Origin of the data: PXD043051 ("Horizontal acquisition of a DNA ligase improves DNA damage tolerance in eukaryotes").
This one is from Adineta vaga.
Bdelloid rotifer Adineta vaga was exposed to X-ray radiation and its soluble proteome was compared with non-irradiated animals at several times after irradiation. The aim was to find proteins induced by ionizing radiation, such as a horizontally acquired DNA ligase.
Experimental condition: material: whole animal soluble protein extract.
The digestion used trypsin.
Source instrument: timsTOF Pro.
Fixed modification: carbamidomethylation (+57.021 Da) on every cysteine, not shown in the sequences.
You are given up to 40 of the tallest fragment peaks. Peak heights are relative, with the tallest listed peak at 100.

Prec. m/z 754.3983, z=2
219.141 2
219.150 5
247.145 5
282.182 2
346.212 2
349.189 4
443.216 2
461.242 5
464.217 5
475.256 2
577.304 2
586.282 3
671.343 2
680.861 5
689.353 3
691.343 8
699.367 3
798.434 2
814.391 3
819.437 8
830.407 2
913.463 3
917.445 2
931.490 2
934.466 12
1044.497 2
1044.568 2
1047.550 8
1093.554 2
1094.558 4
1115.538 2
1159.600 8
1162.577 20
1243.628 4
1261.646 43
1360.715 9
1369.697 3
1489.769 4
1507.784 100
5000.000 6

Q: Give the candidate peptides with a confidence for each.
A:
1) FVVDLDKNIDMAK (confidence 0.99)

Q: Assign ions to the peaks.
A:
| m/z | ion |
|---|---|
| 1507.784 | p |
| 1261.646 | y11 |
| 1162.577 | y10 |
| 934.466 | y8 |
| 1360.715 | y12 |
| 1159.600 | b10 |
| 1047.550 | y9 |
| 691.343 | y6 |
| 819.437 | y7 |
| 461.242 | b4 |
| 219.150 | a2 |
| 680.861 | y12²⁺ |
| 464.217 | y4 |
| 247.145 | b2 |
| 349.189 | y3 |
| 1243.628 | y11-H2O |
| 689.353 | b6 |
| 931.490 | b8 |
| 671.343 | b6-H2O |
| 346.212 | b3 |
| 1044.568 | b9 |
| 917.445 | y8-NH3 |
| 577.304 | y5 |
| 443.216 | int(VDLD) |